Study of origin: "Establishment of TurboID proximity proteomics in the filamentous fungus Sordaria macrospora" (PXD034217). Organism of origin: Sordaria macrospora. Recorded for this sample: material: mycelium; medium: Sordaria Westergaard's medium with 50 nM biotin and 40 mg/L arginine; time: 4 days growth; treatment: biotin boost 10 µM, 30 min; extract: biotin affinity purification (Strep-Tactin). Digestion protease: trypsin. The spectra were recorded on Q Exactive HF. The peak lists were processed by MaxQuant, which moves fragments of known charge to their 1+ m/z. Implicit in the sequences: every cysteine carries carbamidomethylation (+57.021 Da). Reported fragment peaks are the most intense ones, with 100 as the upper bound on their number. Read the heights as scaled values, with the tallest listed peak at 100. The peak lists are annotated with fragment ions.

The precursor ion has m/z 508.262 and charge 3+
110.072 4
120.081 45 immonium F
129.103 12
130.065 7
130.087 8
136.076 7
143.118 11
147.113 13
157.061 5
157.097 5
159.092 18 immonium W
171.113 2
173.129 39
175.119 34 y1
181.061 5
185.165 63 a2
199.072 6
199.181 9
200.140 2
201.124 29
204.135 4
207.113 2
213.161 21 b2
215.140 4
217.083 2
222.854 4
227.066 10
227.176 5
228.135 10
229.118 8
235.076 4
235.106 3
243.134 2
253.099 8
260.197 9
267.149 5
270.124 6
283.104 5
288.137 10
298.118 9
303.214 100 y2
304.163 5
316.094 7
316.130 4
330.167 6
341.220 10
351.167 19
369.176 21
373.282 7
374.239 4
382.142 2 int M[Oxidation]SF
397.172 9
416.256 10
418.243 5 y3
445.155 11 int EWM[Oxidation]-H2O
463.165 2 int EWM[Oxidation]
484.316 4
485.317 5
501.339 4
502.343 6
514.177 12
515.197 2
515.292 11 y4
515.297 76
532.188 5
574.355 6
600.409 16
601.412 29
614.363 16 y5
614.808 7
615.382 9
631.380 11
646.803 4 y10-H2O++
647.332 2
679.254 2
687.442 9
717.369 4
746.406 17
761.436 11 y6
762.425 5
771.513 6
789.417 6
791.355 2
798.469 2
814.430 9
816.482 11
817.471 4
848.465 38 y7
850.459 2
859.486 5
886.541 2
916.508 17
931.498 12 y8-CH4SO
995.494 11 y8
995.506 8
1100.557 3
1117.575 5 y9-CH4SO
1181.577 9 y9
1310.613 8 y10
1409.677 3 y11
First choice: IVEWM[Oxidation]SFVPDKR
Confidence: almost certain
Backbone bonds with an ion: 11 of 11 | Protein's organism: Sordaria macrospora